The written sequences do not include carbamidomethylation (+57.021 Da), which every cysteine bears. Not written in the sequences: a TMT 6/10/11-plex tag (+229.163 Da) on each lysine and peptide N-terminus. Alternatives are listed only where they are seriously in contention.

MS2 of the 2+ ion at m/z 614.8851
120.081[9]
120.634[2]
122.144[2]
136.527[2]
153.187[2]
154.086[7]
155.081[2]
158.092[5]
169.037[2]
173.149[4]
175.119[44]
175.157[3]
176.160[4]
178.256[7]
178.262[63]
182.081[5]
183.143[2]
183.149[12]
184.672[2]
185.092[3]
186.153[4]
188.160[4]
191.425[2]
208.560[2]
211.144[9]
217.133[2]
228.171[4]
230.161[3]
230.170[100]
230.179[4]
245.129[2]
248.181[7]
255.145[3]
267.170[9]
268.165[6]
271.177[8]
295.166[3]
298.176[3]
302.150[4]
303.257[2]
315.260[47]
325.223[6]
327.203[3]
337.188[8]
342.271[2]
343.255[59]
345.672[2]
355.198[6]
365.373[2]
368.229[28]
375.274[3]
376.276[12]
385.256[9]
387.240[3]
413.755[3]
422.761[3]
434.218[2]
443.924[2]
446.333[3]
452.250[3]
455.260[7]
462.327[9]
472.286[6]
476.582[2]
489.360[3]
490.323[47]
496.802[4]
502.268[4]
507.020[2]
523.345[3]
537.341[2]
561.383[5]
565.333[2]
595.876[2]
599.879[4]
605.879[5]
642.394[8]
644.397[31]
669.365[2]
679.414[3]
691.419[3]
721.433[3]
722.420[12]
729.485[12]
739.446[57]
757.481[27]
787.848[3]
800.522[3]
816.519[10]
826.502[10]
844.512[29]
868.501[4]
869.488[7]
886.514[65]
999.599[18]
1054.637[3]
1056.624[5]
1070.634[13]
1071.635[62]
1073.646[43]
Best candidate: IFPGLSPLR
Certainty: near certain
PTMs: only the fixed ones; Formula: C56[13C]4H98N13[15N]O13; Theoretical neutral mass: 1227.7542 Da; Mass error: +1.1 ppm; Bonds covered: 7 of 8; Measured neutral mass: 1227.756 Da; Residues the ladder does not order: P7-L8
Identified fragments: y1 = 175.119, y3 = 385.256, y4 = 472.286, y6 = 642.394, y7 = 739.446, y8 = 886.514, b1 = 343.255, b2 = 490.323, b4 = 644.397, b5 = 757.481, b6 = 844.512, y1-NH3 = 158.092, y2-NH3 = 271.177, y3-NH3 = 368.229, y4-NH3 = 455.260, y7-H2O = 721.433, y7-NH3 = 722.420, y8-H2O = 868.501, y8-NH3 = 869.488, b6-H2O = 826.502, a1 = 315.260, a2 = 462.327, a5 = 729.485, a6 = 816.519, precursor-H2O++ = 605.879, int PG = 155.081, int PL-CO = 183.149, int SP = 185.092, int PL = 211.144, int FP-CO = 217.133, int FP = 245.129, int PGL = 268.165, int LSP = 298.176, int FPG = 302.150, int PGLS = 355.198, int PGLSP = 452.250, int PGLSPL = 565.333, imm(F) = 120.081, tag ion = 230.170

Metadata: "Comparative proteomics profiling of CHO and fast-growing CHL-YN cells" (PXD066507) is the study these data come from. The sample material stems from Cricetulus griseus. Recorded for this sample: tmt channels: CHO-K1-IgG cells, CHL-YN-IgG cells, lung tissue (triplicates); fraction: 23. Digestion was done with trypsin. The instrument in this experiment was Orbitrap Fusion Lumos; ions were fragmented by HCD.